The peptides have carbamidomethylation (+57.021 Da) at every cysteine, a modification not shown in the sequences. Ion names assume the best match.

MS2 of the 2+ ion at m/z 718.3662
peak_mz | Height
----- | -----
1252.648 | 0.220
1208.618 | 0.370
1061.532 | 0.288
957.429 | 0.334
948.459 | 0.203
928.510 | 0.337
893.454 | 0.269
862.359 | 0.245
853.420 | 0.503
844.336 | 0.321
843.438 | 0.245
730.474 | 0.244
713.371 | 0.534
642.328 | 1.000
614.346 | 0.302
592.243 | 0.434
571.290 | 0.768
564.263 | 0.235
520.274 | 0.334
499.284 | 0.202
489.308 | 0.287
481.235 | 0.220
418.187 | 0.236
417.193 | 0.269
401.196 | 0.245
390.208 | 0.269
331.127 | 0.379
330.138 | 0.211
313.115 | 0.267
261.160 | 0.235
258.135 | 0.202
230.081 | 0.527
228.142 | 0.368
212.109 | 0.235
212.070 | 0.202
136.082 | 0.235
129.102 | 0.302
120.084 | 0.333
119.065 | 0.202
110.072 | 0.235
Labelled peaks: y2 +NK at 261.160 | y5 +TSA at 520.274 | y9 at 948.459 | y10 +L at 1061.532 | y11 +F at 1208.618 | y1-H2O at 129.102 | imm F at 120.084
Match: VQFLEEAVTSANK (prob. 0.90)
Mods: none | Elemental formula: C63H102N16O22 | Monoisotopic mass: 1434.7355 Da | Mass error: -12.3 ppm | Share of listed intensity explained: 16% | Cleavages seen: 5 of 12 | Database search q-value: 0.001 | Source protein: Coiled-coil domain-containing protein 158 (Ccdc158, Q8CDI6) | Position in protein: 749-761 | Measured neutral mass: 1434.718 Da | Stretches of unproven order: V1-Q2, E5-V8, T9-A11, N12-K13

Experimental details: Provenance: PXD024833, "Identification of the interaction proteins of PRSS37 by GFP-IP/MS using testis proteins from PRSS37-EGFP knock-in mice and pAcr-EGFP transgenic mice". The sample was taken from Mus musculus. Experimental condition: material: testis; genotype: PRSS37-EGFP knock-in heterozygous; extract: anti-GFP immunoprecipitation. Proteolytic enzyme: trypsin. Analysis was carried out on TripleTOF 5600.